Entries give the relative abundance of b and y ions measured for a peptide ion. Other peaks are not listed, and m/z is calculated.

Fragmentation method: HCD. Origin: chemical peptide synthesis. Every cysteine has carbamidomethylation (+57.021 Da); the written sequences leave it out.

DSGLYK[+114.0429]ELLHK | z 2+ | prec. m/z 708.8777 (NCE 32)
- 147.113|260 <y1>
- 203.066|100 <b2>
- 260.088|510 <b3>
- 284.172|670 <y2>
- 373.172|380 <b4>
- 397.256|310 <y3>
- 441.264|50 <y6(2+)>
- 510.340|270 <y4>
- 522.795|530 <y7(2+)>
- 536.235|90 <b5>
- 579.338|270 <y8(2+)>
- 607.848|380 <y9(2+)>
- 635.825|10 <b10(2+)>
- 639.382|490 <y5>
- 651.364|230 <y10(2+)>
- 778.373|80 <b6>
- 881.520|800 <y6>
- 907.416|50 <b7>
- 1020.500|70 <b8>
- 1044.584|1000 <y7>
- 1133.584|70 <b9>
- 1157.668|90 <y8>
- 1214.689|120 <y9>
- 1270.643|80 <b10>

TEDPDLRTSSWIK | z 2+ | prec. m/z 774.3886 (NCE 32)
- 147.113|328 <y1>
- 231.098|164 <b2>
- 260.197|197 <y2>
- 346.124|148 <b3>
- 446.276|33 <y3>
- 495.790|328 <y8(2+)>
- 533.308|16 <y4>
- 551.754|16 <b10(2+)>
- 558.204|16 <b5>
- 601.830|1000 <y10(2+)>
- 644.794|33 <b11(2+)>
- 659.344|180 <y11(2+)>
- 721.388|33 <y6>
- 723.865|33 <y12(2+)>
- 827.389|33 <b7>
- 877.489|33 <y7>
- 990.573|131 <y8>
- 1015.469|16 <b9>
- 1102.501|131 <b10>
- 1105.600|33 <y9>
- 1202.653|148 <y10>
- 1288.580|279 <b11>
- 1317.680|49 <y11>
- 1401.664|115 <b12>

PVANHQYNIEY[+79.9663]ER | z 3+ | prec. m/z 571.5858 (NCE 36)
- 175.119|500 <y1>
- 197.128|380 <b2>
- 260.137|90 <b5(2+)>
- 268.166|90 <b3>
- 304.162|100 <y2>
- 324.167|590 <b6(2+)>
- 382.208|160 <b4>
- 405.698|70 <b7(2+)>
- 462.720|150 <b8(2+)>
- 519.267|450 <b5>
- 547.191|590 <y3>
- 647.326|200 <b6>
- 666.274|270 <y9(2+)>
- 676.234|1000 <y4>
- 723.296|40 <y10(2+)>
- 758.814|130 <y11(2+)>
- 789.318|700 <y5>
- 808.349|180 <y12(2+)>
- 810.389|100 <b7>
- 903.361|760 <y6>
- 924.432|160 <b8>
- 1066.424|900 <y7>
- 1194.483|20 <y8>

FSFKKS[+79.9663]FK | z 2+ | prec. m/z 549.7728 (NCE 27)
- 147.113|320 <y1>
- 235.108|440 <b2>
- 294.181|560 <y2>
- 382.176|70 <b3>
- 432.723|500 <y6(2+)>
- 461.180|170 <y3>
- 476.239|710 <y7(2+)>
- 510.271|290 <b4>
- 589.275|210 <y4>
- 638.366|1000 <b5>
- 717.370|250 <y5>
- 805.364|40 <b6>
- 864.438|360 <y6>
- 951.470|130 <y7>

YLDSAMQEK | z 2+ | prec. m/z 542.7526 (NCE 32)
- 147.113|30 <y1>
- 276.155|60 <y2>
- 277.155|170 <b2>
- 392.182|50 <b3>
- 404.214|90 <y3>
- 535.254|140 <y4>
- 606.292|100 <y5>
- 693.324|270 <y6>
- 808.351|1000 <y7>
- 809.350|290 <b7>
- 921.435|210 <y8>

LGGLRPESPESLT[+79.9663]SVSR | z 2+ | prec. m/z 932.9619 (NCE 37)
- 171.113|310 <b2>
- 175.119|860 <y1>
- 228.134|520 <b3>
- 262.151|250 <y2>
- 448.251|590 <y4>
- 497.319|1000 <b5>
- 723.415|450 <b7>
- 810.447|210 <b8>
- 1036.542|910 <b10>
- 1123.574|260 <b11>
- 1236.658|220 <b12>

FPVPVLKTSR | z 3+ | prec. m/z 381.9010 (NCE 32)
- 175.119|50 <y1>
- 245.128|50 <b2>
- 246.150|10 <y4(2+)>
- 262.151|40 <y2>
- 302.692|30 <y5(2+)>
- 344.197|20 <b3>
- 352.227|70 <y6(2+)>
- 363.199|230 <y3>
- 400.753|1000 <y7(2+)>
- 441.250|10 <b4>
- 450.287|70 <y8(2+)>
- 491.294|260 <y4>
- 604.378|530 <y5>
- 703.446|160 <y6>
- 800.499|570 <y7>

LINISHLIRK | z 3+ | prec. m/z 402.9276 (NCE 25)
- 227.175|80 <b2>
- 303.214|10 <y2>
- 333.724|30 <y5(2+)>
- 341.218|20 <b3>
- 377.240|110 <y6(2+)>
- 416.298|30 <y3>
- 433.782|80 <y7(2+)>
- 490.804|1000 <y8(2+)>
- 529.382|50 <y4>
- 547.346|390 <y9(2+)>
- 666.441|60 <y5>
- 753.473|150 <y6>

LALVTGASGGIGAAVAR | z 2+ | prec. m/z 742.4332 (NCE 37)
- 175.119|200 <y1>
- 185.128|930 <b2>
- 246.156|70 <y2>
- 298.213|600 <b3>
- 345.224|50 <y3>
- 397.281|20 <b4>
- 416.262|60 <y4>
- 487.299|50 <y5>
- 498.329|20 <b5>
- 544.320|240 <y6>
- 657.404|70 <y7>
- 714.426|130 <y8>
- 771.447|360 <y9>
- 858.479|500 <y10>
- 929.516|220 <y11>
- 986.538|700 <y12>
- 1087.585|1000 <y13>
- 1186.654|200 <y14>
- 1299.738|30 <y15>

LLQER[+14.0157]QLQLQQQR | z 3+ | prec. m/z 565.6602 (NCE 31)
- 175.119|20 <y1>
- 227.175|100 <b2>
- 303.178|20 <y2>
- 355.234|10 <b3>
- 391.730|30 <b6(2+)>
- 431.236|60 <y3>
- 448.272|20 <b7(2+)>
- 484.277|20 <b4>
- 512.301|20 <b8(2+)>
- 559.295|140 <y4>
- 606.352|60 <y9(2+)>
- 654.393|10 <b5>
- 670.873|190 <y10(2+)>
- 672.379|190 <y5>
- 734.903|1000 <y11(2+)>
- 782.452|50 <b6>
- 791.445|260 <y12(2+)>
- 800.437|90 <y6>
- 895.536|40 <b7>
- 913.521|10 <y7>
- 1023.595|30 <b8>

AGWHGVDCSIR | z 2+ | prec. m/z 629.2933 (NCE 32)
- 175.119|110 <y1>
- 452.204|90 <b4>
- 472.224|840 <y8(2+)>
- 509.226|50 <b5>
- 535.266|210 <y4>
- 565.264|80 <y9(2+)>
- 593.775|80 <y10(2+)>
- 608.294|30 <b6>
- 650.293|150 <y5>
- 723.321|60 <b7>
- 749.361|140 <y6>
- 806.383|1000 <y7>
- 943.441|300 <y8>

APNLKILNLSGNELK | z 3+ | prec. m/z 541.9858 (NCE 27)
- 147.113|30 <y1>
- 169.097|80 <b2>
- 260.197|60 <y2>
- 319.205|20 <b6(2+)>
- 324.172|40 <y6(2+)>
- 375.747|30 <b7(2+)>
- 380.714|40 <y7(2+)>
- 389.239|20 <y3>
- 432.769|80 <b8(2+)>
- 437.735|10 <y8(2+)>
- 489.311|50 <b9(2+)>
- 503.282|30 <y4>
- 524.319|100 <b5>
- 532.827|20 <b10(2+)>
- 560.304|460 <y5>
- 637.403|170 <b6>
- 647.336|1000 <y6>
- 682.880|10 <b13(2+)>
- 728.430|80 <y13(2+)>
- 750.487|140 <b7>
- 760.420|280 <y7>
- 776.956|40 <y14(2+)>
- 864.530|270 <b8>
- 874.463|200 <y8>
- 977.614|30 <b9>
- 987.547|30 <y9>
- 1100.631|20 <y10>

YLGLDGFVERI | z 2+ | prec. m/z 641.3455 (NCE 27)
- 277.155|270 <b2>
- 288.203|30 <y2>
- 334.176|230 <b3>
- 417.246|50 <y3>
- 447.260|30 <b4>
- 474.761|10 <y8(2+)>
- 503.272|10 <y9(2+)>
- 516.314|80 <y4>
- 559.814|50 <y10(2+)>
- 562.287|40 <b5>
- 575.798|20 <b10(2+)>
- 663.382|50 <y5>
- 720.404|270 <y6>
- 835.431|440 <y7>
- 948.515|90 <y8>
- 1005.536|1000 <y9>
- 1118.620|70 <y10>